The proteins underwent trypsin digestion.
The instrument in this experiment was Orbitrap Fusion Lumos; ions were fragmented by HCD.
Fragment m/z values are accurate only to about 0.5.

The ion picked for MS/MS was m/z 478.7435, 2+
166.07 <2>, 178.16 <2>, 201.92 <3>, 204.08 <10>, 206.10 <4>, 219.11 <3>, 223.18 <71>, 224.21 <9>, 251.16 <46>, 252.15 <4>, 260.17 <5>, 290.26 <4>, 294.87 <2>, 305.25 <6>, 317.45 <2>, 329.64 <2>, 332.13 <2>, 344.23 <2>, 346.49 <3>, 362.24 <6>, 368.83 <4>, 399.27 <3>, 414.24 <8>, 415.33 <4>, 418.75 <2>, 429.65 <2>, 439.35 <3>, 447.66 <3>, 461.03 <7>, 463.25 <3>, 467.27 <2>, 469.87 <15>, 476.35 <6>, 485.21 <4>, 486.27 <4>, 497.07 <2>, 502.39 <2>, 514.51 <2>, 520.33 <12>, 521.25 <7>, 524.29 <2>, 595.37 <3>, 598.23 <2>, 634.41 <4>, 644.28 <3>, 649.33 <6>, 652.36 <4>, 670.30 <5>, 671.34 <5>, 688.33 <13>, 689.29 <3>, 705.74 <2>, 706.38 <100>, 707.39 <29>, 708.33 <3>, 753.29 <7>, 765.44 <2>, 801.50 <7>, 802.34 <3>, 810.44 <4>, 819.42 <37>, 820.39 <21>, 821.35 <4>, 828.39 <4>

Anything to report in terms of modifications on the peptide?
No, nothing to report.

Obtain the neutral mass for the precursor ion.
955.472 Da, which is the difference m/z − 1.00728 multiplied by 2.

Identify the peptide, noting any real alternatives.
HIGEGTGTGK
ID confidence: confident, 99%

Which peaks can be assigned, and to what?
706.38: y8, 223.18: a2, 251.16: b2, 819.42: y9, 707.39: y8 M+1, 820.39: y9 M+1, 469.87: precursor-H2O^2, 688.33: y8-H2O, 520.33: y6, 204.08: y2, 801.50: y9-H2O, 753.29: b8, 305.25: y3, 649.33: y7, 362.24: y4, 476.35: b5-H2O, 652.36: b7, 634.41: b7-H2O, 810.44: b9, 290.26: b3-H2O, 463.25: y5, 595.37: b6, 344.23: y4-H2O